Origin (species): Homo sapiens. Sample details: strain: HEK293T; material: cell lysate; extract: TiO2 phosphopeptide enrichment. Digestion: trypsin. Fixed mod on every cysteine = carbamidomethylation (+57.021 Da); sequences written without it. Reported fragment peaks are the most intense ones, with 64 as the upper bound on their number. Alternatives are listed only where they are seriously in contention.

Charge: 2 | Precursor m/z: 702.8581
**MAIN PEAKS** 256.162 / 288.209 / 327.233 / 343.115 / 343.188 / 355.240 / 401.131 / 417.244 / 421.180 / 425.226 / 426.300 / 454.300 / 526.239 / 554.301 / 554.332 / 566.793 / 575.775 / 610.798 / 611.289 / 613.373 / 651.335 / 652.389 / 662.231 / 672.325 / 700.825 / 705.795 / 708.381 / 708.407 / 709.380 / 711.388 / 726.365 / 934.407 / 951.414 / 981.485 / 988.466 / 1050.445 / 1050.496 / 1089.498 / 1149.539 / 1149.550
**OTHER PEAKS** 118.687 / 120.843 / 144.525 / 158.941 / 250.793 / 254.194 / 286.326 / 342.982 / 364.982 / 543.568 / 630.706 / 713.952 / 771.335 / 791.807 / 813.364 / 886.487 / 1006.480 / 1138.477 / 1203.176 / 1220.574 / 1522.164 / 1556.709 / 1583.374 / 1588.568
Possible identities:
* ALAVVY[Phospho]GPHEIR - 99%
Mods: phosphorylation on Y6; Precursor error: +3.8 ppm
Peak assignments:
m/z 256.162: b3+
m/z 288.209: y2+
m/z 355.240: b4+
m/z 417.244: y3+
m/z 454.300: b5+
m/z 554.301: y4+
m/z 610.798: y10++
m/z 708.381: y6+
m/z 951.414: y7+
m/z 988.466: b9+
m/z 1050.496: y8+
m/z 1149.550: y9+
m/z 1220.574: y10+